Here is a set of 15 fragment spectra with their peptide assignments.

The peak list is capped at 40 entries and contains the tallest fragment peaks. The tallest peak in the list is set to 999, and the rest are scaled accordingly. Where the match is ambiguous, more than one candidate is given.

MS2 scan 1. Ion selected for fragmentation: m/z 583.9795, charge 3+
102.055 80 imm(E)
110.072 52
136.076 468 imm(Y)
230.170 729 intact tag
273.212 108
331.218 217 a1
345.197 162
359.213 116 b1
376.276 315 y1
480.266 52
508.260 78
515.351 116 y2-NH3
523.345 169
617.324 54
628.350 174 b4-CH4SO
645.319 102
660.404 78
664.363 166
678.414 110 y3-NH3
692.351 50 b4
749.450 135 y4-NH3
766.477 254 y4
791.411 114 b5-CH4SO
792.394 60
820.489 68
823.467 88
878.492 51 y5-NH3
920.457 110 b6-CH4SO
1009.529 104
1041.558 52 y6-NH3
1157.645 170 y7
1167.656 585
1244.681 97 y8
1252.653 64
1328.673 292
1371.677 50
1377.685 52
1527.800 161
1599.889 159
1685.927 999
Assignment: [TMT6plex]-EM[Oxidation]SVYEAYRK[TMT6plex], 99%
Intensity explained: 48% | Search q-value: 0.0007 | Species: Homo sapiens

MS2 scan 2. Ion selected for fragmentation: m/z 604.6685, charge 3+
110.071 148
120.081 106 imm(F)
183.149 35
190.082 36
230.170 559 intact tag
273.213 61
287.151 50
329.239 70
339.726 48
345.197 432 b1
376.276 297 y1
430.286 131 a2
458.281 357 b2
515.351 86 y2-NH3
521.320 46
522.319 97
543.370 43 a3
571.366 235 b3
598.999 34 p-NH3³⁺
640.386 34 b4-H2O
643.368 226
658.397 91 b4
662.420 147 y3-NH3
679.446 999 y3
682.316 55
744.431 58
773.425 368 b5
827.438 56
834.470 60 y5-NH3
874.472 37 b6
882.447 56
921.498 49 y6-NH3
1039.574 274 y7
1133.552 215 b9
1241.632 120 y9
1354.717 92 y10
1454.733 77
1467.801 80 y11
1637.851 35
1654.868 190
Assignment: [TMT6plex]-DIISDTSGDFRK[TMT6plex], 99%
Intensity explained: 78% | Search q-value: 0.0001

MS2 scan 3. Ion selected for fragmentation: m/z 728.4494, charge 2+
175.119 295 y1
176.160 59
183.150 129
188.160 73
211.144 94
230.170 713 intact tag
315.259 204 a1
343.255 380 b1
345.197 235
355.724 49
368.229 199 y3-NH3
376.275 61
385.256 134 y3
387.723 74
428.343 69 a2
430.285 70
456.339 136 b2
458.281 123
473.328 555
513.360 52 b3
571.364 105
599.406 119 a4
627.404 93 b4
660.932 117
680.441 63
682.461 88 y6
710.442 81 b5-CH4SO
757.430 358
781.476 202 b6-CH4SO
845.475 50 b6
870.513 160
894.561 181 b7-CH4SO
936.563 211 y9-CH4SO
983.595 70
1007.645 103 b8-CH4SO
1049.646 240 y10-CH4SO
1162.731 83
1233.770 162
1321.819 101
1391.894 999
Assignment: [TMT6plex]-LIGNM[Oxidation]ALLPIR, 99%
Intensity explained: 49% | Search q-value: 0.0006 | Species: Homo sapiens

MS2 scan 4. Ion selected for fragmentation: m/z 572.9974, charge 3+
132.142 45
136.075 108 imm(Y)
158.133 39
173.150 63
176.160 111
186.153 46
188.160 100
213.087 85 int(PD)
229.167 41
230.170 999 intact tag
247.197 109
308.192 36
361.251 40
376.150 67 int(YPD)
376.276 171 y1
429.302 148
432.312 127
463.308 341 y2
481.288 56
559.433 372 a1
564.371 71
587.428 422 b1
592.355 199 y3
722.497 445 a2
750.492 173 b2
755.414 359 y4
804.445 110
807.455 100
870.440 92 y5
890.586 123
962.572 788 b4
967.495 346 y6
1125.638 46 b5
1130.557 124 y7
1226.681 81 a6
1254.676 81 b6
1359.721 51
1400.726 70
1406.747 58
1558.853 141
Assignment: [TMT6plex]-K[TMT6plex]YPDYESK[TMT6plex], 99%
Intensity explained: 76% | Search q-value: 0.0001 | Species: Homo sapiens

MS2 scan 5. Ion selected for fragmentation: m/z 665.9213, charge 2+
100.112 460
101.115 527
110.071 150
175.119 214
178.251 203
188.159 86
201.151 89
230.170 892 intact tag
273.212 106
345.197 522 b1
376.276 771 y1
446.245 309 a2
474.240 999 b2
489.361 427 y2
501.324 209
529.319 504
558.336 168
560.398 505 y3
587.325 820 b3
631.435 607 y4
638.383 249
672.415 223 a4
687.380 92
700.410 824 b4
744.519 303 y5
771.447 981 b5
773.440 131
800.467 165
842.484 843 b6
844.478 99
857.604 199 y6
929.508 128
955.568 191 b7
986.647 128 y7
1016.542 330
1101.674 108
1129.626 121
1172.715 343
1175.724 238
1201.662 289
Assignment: [TMT6plex]-DELLAAIK[TMT6plex], 99%
Intensity explained: 66% | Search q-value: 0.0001 | Species: Homo sapiens

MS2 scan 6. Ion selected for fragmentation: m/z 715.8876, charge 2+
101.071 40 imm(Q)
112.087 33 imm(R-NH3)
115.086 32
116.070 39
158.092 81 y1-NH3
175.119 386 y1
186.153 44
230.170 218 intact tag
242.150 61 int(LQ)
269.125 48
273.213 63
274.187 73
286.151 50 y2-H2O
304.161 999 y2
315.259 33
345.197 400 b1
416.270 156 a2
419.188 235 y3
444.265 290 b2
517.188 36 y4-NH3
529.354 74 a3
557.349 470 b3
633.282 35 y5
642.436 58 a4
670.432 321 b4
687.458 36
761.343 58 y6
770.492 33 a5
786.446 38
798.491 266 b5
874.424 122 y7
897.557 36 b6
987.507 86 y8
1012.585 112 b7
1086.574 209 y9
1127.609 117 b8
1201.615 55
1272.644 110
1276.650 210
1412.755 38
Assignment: [TMT6plex]-DVLLQVDDER, 99%
Intensity explained: 86% | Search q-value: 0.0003 | Species: Homo sapiens

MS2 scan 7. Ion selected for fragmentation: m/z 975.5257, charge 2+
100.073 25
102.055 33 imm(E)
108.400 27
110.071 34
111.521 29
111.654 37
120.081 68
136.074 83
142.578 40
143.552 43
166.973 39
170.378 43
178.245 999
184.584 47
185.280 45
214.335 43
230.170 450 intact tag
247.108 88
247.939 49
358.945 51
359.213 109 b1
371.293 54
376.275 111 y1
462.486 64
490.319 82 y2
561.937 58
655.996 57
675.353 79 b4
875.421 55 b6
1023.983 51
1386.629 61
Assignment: [TMT6plex]-ENTTAELTEEINK[TMT6plex], 90%
Intensity explained: 30% | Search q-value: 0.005 | Species: Homo sapiens

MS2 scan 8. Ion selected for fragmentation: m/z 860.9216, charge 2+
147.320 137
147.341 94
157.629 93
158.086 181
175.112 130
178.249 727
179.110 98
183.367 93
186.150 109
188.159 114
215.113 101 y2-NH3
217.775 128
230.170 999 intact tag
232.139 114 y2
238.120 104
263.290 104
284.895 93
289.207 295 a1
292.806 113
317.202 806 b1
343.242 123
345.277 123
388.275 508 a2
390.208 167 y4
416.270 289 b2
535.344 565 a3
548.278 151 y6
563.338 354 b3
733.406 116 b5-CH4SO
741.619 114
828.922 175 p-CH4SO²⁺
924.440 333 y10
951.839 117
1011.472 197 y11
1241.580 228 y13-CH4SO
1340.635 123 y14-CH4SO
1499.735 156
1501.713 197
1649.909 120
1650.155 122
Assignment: [TMT6plex]-SVFM[Oxidation]SSTTSASGTGR, 99%
Intensity explained: 62% | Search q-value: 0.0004 | Species: Homo sapiens

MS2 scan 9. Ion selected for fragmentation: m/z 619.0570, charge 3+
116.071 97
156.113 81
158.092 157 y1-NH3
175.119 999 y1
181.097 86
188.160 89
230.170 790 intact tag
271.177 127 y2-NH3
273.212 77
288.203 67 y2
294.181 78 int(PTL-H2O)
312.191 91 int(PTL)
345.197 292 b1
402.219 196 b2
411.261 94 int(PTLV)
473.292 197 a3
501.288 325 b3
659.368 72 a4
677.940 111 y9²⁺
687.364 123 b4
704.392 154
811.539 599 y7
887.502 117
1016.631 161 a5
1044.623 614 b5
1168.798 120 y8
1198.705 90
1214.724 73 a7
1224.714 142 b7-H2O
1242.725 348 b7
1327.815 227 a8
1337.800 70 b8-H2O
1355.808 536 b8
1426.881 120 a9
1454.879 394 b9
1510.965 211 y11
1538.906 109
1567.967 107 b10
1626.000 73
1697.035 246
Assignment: [TMT6plex]-DGVWK[TMT6plex]PTLVILR, 99%
Intensity explained: 86% | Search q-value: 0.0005 | Species: Homo sapiens

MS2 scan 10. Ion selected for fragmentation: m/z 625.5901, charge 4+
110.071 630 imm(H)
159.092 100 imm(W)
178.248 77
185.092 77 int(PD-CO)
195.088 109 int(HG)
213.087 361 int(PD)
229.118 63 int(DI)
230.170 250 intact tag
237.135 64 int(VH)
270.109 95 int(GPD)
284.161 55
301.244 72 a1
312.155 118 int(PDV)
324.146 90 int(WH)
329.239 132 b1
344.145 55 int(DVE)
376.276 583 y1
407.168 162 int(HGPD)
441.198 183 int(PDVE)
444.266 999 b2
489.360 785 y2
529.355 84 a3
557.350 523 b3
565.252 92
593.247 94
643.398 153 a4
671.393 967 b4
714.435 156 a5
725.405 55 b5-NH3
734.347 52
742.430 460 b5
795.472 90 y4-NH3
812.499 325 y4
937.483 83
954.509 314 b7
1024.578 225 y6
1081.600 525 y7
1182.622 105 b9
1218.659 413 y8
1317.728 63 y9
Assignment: [TMT6plex]-VDINAPDVEVHGPDWHLK[TMT6plex], 99%
Intensity explained: 95% | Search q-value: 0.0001 | Species: Homo sapiens

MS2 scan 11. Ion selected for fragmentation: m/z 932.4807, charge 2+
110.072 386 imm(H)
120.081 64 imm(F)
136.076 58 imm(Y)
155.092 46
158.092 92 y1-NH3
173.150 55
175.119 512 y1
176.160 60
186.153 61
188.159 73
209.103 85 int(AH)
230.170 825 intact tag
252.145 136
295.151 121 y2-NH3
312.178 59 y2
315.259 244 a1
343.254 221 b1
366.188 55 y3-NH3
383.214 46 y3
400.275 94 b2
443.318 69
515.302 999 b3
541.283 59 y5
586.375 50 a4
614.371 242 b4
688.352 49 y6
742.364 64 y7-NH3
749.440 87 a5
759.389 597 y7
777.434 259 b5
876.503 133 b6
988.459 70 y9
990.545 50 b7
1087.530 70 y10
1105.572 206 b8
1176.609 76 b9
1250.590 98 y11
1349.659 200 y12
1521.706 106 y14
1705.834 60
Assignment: [TMT6plex]-LGDVYVNDAFGTAHR, 99%
Intensity explained: 92% | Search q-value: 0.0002

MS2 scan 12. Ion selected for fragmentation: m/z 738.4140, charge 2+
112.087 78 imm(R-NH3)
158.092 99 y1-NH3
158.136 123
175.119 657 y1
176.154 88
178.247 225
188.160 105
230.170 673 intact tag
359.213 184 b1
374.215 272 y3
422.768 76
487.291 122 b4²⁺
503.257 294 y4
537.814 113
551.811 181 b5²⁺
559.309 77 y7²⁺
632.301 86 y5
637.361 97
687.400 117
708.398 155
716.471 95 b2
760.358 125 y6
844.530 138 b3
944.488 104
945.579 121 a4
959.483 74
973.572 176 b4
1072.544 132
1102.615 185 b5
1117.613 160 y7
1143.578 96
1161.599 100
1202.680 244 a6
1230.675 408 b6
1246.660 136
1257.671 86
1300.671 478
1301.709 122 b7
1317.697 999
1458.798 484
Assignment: [TMT6plex]-EK[TMT6plex]QEEQAR, 99%
Intensity explained: 54% | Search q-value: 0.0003 | Species: Homo sapiens

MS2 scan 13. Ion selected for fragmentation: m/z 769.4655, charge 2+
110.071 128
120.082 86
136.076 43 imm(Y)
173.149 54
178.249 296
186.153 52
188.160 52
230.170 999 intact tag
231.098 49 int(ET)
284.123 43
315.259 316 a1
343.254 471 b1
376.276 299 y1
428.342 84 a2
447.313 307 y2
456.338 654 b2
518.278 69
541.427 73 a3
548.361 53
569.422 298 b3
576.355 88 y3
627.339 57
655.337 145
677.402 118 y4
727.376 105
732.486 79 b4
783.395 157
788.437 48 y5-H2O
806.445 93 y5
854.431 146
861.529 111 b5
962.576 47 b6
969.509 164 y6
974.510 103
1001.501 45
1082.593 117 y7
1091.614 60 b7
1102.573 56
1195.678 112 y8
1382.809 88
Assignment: [TMT6plex]-LLIYETEAK[TMT6plex], 99%
Intensity explained: 73% | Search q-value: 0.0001 | Species: Homo sapiens

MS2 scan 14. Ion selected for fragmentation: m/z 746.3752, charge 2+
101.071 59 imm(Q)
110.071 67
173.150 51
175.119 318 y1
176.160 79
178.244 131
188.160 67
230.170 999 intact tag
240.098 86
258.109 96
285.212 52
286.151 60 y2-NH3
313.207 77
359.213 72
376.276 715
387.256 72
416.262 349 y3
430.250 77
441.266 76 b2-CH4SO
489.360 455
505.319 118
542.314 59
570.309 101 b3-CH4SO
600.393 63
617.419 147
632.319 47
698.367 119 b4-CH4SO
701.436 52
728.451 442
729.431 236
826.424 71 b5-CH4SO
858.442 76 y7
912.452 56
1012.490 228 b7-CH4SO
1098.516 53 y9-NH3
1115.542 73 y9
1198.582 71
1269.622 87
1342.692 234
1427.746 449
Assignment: [TMT6plex]-M[Oxidation]QEQQADLQR, 90%
Intensity explained: 38% | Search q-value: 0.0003 | Species: Homo sapiens

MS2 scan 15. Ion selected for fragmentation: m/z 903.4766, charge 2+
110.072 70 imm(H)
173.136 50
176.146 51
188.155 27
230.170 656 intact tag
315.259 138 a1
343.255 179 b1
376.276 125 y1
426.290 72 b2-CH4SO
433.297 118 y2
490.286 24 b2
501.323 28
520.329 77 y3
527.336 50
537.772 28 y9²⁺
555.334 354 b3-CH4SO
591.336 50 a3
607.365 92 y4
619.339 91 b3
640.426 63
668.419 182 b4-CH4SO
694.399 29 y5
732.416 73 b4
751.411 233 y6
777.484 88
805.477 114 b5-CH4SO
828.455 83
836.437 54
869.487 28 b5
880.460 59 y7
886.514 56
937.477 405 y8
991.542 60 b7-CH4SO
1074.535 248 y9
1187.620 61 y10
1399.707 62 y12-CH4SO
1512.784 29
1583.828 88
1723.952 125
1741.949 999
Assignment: [TMT6plex]-LM[Oxidation]ELHGEGSSSGK[TMT6plex], 99%
Intensity explained: 67% | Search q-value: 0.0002 | Species: Homo sapiens

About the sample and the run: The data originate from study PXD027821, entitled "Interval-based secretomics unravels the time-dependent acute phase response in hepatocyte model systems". The sample is from Homo sapiens. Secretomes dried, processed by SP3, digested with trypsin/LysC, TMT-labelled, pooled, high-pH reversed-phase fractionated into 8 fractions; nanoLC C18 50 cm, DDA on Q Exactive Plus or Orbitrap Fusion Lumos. Proteolytic enzyme: trypsin.